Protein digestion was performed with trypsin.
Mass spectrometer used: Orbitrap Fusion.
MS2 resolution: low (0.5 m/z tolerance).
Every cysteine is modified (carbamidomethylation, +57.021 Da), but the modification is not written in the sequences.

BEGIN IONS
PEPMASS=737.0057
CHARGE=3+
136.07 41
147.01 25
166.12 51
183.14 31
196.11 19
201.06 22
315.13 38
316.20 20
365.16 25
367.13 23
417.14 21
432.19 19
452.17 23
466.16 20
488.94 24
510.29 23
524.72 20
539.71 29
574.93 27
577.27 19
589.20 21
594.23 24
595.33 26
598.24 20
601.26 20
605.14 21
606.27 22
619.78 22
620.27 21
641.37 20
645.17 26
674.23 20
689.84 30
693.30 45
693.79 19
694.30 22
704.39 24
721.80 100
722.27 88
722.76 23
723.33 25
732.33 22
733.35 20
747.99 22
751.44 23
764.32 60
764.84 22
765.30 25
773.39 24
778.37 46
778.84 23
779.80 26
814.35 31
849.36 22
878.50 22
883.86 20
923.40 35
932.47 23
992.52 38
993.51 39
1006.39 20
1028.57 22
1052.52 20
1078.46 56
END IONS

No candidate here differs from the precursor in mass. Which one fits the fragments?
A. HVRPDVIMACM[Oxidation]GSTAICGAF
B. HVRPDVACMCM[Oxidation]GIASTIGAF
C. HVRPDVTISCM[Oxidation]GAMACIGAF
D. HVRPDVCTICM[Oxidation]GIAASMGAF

Option D: HVRPDVCTICM[Oxidation]GIAASMGAF. The matched b and y ions number 6 for A, 5 for B, 3 for C and 11 for D.

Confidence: 0.99
Interpreted peaks:
721.80,b12++
1078.46,b9
166.12,y1
778.37,b13++
693.30,b11++
814.35,b14++
539.71,b9++
365.16,a3
704.39,b6
849.36,b15++
619.78,b10++
605.14,b5